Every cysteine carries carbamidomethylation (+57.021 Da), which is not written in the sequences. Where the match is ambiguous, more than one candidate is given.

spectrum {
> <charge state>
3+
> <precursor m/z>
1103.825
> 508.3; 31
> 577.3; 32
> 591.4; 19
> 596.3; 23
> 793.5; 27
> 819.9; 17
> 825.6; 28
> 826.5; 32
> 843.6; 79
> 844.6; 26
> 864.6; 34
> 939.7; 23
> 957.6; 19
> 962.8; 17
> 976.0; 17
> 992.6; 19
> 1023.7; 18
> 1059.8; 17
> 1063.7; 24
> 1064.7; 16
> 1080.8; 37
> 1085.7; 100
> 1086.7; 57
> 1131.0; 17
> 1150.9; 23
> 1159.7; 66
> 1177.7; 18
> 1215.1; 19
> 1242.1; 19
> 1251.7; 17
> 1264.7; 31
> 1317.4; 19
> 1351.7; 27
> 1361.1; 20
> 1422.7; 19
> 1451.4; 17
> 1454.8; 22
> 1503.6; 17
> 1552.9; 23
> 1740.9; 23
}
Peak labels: y5 at 577.3 | y7 at 793.5 | b16-18(2+) at 819.9 | y8 at 864.6 | y9 at 992.6 | b20(2+) at 1023.7 | y10 at 1063.7 | y10 M+1 at 1064.7 | b23(2+) at 1159.7 | y11 at 1177.7 | y12 at 1264.7 | y25(2+) at 1317.4 | y13 at 1351.7 | y26(2+) at 1361.1 | b14 at 1422.7 | b29-18(2+) at 1451.4 | y28(2+) at 1454.8 | b30(2+) or y29-17(2+) at 1503.6 | y15 at 1552.9 | b17-17 at 1740.9
Putative peptide: TSVNTSSNATSKDESFTSNSSNAQATDSVSER (prob. 0.90)
Mods: none; Elemental formula: C129H209N41O61; Theoretical neutral mass: 3308.4513 Da; Intensity explained: 44%; Bonds covered: 13 of 31; Order taken from the database: T1-N4, T5-S6, N8-E14, S15-T17, S18-N19, T26-D27, S28-R32

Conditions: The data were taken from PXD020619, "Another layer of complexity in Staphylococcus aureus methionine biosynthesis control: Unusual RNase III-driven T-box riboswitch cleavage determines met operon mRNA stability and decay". Species: Staphylococcus aureus subsp. aureus str. Newman. Conditions of this sample: strain: Newman; material: cells; medium: chemically defined medium without methionine; treatment: methionine addition after methionine deprivation; dose: 10 mM methionine. Proteolysis was carried out with trypsin. Expect fragment mass errors of up to 0.5 m/z.